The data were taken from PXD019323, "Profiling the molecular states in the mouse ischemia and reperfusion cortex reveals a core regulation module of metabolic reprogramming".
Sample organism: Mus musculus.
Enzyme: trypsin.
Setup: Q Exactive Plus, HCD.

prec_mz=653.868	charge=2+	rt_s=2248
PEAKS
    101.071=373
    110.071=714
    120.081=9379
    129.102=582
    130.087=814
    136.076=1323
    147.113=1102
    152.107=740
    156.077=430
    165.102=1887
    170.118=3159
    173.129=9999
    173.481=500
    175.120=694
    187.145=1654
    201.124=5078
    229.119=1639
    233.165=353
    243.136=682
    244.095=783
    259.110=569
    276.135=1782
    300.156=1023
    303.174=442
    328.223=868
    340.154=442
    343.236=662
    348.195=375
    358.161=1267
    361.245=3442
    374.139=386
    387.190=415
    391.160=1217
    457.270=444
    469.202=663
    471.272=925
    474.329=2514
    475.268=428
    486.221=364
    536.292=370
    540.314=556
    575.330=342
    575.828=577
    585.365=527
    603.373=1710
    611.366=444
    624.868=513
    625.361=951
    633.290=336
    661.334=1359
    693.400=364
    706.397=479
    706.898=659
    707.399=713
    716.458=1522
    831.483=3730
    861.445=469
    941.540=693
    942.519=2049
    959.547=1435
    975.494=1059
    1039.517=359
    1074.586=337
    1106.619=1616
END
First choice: SLFQDLELK(hib)K, 90%
Monoisotopic mass: 1305.7180 Da
Taxon: Mus musculus
Fragment ions:
* 101.071 = Q immonium
* 120.081 = F immonium
* 129.102 = y1-18
* 130.087 = y1-17
* 147.113 = y1
* 173.129 = a2
* 201.124 = b2
* 229.119 = DL internal
* 243.136 = LE internal
* 244.095 = QD internal
* 276.135 = FQ internal
* 328.223 = LK(hib) internal
* 340.154 = DLE-18 internal
* 343.236 = y2-18
* 348.195 = b3
* 358.161 = DLE internal
* 361.245 = y2
* 391.160 = FQD internal
* 457.270 = ELK(hib) internal
* 471.272 = y7-18(2+)
* 474.329 = y3
* 486.221 = QDLE internal
* 585.365 = y4-18
* 603.373 = y4
* 716.458 = y5
* 831.483 = y6
* 941.540 = y7-18
* 942.519 = y7-17
* 959.547 = y7
* 1106.619 = y8